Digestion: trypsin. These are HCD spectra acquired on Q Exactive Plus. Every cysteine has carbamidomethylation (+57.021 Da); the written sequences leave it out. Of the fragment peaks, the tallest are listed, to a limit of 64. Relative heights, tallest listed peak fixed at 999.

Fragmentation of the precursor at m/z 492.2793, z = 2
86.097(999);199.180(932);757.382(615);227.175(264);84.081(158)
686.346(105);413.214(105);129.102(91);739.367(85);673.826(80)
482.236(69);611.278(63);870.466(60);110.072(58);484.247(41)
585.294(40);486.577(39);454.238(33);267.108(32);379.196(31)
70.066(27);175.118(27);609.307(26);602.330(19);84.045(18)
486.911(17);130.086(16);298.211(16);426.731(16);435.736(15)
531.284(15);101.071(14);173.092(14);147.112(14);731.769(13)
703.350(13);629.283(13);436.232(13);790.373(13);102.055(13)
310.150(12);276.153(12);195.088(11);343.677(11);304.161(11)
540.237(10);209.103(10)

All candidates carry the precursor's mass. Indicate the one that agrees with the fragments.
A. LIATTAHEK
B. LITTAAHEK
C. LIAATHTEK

(A)
Matched b and y ion counts: 13 for A, 9 for B and 10 for C.

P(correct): 0.99
Peak identities:
84.045  E-H2O immonium
84.081  K-NH3 immonium
86.097  L/I immonium
102.055  E immonium
110.072  H immonium
129.102  y1-H2O
130.086  y1-NH3
147.112  y1
173.092  int. AT
199.180  a2
209.103  int. AH
227.175  b2
267.108  int. HE
276.153  y2
298.211  b3
310.150  int. TAH
343.677  y6²⁺
379.196  y7²⁺
413.214  y3
426.731  y8-H2O²⁺
435.736  y8²⁺
484.247  y4
585.294  y5
686.346  y6
739.367  y7-H2O
757.382  y7
870.466  y8